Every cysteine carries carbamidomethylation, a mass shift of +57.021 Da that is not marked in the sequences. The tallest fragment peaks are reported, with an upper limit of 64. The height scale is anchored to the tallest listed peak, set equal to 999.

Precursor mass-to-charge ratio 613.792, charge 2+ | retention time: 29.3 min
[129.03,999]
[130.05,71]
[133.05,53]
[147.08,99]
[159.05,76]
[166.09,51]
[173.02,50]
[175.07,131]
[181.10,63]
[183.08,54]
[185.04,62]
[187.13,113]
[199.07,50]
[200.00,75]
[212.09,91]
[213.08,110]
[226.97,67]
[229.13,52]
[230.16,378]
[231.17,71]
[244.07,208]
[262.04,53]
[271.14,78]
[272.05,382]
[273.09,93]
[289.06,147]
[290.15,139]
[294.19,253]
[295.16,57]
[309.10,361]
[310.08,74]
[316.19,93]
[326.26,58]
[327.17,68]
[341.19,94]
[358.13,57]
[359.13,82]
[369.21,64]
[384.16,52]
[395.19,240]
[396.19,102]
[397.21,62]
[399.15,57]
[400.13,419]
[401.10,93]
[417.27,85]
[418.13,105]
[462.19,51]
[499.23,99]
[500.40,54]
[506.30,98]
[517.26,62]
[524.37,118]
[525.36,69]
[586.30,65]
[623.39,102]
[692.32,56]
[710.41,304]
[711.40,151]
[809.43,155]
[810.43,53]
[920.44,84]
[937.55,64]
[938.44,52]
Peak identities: y1 +F (166.09) | y2 +K (294.19) | y3 +T (395.19) | y4 +E (524.37) | y5 +V (623.39) | y6 +S (710.41) | y7 +V (809.43) | y8 +Q (937.55) | b3 +ECQ (418.13) | b4 +V (517.26) | y4-H2O (506.30) | y6-H2O (692.32) | y8-NH3 (920.44) | b2-H2O (272.05) | b3-H2O (400.13) | b4-H2O (499.23) | b5-H2O (586.30) | a2 (262.04) | y6 13C (711.40) | y7 13C (810.43)
Top candidate: ECQVSVETKF (prob. 99%)
Modified residues: only the fixed ones | Chemical formula: C52H83N13O19S | Calculated mass: 1225.5649 Da | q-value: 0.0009

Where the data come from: Source organism: Sus scrofa domesticus. Conditions of this sample: strain: Yorkshire; material: seminal plasma extracellular vesicles; extract: ultracentrifugation-isolated vesicles, urea lysis, FASP trypsin digest. The protein sample was treated with trypsin for digestion. MS2 spectra: HCD, acquired on Orbitrap Fusion. MS2 resolution: low (0.5 m/z tolerance).